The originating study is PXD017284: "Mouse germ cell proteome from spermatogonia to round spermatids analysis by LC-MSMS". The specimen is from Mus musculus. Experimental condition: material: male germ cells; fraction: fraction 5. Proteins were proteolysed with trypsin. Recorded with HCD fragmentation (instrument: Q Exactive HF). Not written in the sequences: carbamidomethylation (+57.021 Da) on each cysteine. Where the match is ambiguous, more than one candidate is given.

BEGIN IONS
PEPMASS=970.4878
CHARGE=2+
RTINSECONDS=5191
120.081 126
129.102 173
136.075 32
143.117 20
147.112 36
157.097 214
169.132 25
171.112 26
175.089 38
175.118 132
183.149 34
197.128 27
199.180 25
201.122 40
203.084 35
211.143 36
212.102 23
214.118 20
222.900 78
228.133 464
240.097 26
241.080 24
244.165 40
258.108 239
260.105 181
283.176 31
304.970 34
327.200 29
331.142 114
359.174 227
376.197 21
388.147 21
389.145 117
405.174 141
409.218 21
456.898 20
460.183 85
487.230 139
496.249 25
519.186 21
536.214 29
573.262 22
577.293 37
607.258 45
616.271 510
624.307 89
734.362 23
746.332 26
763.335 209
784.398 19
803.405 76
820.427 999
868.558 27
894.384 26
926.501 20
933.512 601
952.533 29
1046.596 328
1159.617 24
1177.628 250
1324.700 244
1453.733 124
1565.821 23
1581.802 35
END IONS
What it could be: {"(carb)-LAMQEFMILPVGASSFR": "90%"}
Chemical formula: C87H138N22O24S2
Backbone bonds with an ion: 13 of 16
Residues whose order the peaks leave open: P10-V11, G12-A13, S15-F16
Assignments: 820.43 is y8 | 933.51 is y9 | 616.27 is b5 | 228.13 is b2 | 1046.60 is y10 | 1177.63 is y11 | 1324.70 is y12 | 258.11 is internal-QE | 359.17 is b3 | 157.10 is b1 | 763.34 is b6 | 260.11 is internal-MQ | 129.10 is a1 | 405.17 is internal-QEF | 487.23 is b4 | 175.12 is y1 | 120.08 is imm. F | 1453.73 is y13 | 389.15 is internal-MQE | 331.14 is internal-AMQ | 624.31 is y6 | 460.18 is internal-AMQE | 803.41 is y8-NH3 | 175.09 is internal-AM-CO | 211.14 is internal-LP | 203.08 is internal-AM | 1581.80 is y14 | 183.15 is internal-LP-CO | 536.21 is internal-MQEF | 197.13 is internal-PV | 894.38 is b7 | 240.10 is internal-QE-H2O | 496.25 is y4 | 169.13 is internal-PV-CO | 1159.62 is y11-H2O | 409.22 is y3